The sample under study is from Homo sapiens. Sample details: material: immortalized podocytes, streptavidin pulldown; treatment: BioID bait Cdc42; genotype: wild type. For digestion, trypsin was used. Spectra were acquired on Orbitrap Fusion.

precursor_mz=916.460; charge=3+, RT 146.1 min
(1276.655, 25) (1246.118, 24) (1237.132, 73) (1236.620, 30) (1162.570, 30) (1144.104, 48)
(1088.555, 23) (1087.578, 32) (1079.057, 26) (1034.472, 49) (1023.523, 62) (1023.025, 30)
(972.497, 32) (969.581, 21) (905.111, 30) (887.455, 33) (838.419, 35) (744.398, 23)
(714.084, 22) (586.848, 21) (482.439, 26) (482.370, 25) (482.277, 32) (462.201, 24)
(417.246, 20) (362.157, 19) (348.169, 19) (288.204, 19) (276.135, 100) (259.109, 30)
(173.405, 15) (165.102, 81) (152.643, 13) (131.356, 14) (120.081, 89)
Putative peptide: FQADLQTAVVVANDIKC[Carboxymethyl]EAQQELR
Reliability: strong
Not ruled out: -
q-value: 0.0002
From protein: Cytospin-B (SPECC1, Q5M775)
Protein positions: 724-747
Organism: Homo sapiens
Stretches of unproven order: F1-Q2, A3-D4, L5-Q6, A8-V9, V10-I15, C17-E18, A19-Q21, L23-R24
Marked peaks:
276.135 → b2+
120.081 → Imm-F
1237.132 → y22++ M+1
1023.523 → y18++ M+1
1034.472 → y8+
887.455 → y15++
972.497 → y17++
1162.570 → y9+
1236.620 → y22++
259.109 → b2-NH3+
1023.025 → y18++
462.201 → b4+
744.398 → y6+
417.246 → y3+
288.204 → y2+